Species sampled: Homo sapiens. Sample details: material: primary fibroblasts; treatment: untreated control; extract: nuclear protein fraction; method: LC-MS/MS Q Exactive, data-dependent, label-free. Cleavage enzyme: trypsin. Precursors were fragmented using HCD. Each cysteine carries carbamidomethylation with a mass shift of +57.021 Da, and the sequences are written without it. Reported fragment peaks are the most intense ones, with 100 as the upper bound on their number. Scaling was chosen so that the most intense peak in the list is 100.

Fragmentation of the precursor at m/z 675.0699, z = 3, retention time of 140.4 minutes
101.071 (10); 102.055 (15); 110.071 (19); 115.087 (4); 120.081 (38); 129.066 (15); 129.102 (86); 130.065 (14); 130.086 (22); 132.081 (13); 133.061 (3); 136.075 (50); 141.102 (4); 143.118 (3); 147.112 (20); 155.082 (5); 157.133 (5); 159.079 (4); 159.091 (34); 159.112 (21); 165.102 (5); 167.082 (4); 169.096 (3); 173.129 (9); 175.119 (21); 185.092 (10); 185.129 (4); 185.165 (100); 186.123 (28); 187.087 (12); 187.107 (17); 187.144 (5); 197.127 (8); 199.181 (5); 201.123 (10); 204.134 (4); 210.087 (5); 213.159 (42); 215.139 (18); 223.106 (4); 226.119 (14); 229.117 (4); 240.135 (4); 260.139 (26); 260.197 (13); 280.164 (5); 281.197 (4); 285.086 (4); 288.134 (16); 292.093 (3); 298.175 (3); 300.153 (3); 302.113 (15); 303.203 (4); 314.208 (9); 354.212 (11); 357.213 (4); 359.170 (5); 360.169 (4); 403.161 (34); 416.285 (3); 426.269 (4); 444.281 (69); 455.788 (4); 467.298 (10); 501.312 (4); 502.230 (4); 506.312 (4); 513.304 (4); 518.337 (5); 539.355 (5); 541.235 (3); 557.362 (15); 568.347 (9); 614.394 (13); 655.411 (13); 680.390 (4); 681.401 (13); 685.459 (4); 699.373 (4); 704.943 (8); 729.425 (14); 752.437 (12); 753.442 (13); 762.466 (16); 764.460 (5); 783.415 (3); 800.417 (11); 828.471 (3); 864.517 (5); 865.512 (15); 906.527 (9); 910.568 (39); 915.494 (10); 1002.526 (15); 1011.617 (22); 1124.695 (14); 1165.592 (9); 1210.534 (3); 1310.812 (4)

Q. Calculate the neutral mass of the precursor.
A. 2022.188 Da [(m/z − 1.00728) × 3].

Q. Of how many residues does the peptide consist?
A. Length: 18 residues.

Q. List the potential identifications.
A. {"VLTWDVGKITPQKLPSLK": "high"}

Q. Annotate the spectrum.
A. [(185.17, "a2"), (129.10, "y1-18"), (444.28, "y4"), (213.16, "b2"), (910.57, "y8"), (403.16, "int. TWD"), (159.09, "imm(W)"), (130.09, "y1-17"), (1011.62, "y9"), (147.11, "y1"), (762.47, "y14^2"), (557.36, "y5"), (1124.70, "y10"), (655.41, "y12^2"), (260.20, "y2"), (354.21, "int. PQK"), (467.30, "int. PQKL"), (101.07, "imm(Q)"), (314.21, "b3"), (704.94, "y13^2"), (280.16, "int. LPS-18"), (539.36, "y5-18"), (426.27, "y4-18"), (685.46, "y6"), (455.79, "y8^2"), (502.23, "int. TWDV"), (506.31, "y9^2"), (298.18, "int. LPS")]

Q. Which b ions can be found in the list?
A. b2 and b3.

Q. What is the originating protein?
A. AP-3 complex subunit mu-1 (AP3M1, Q9Y2T2), residues 338 to 355.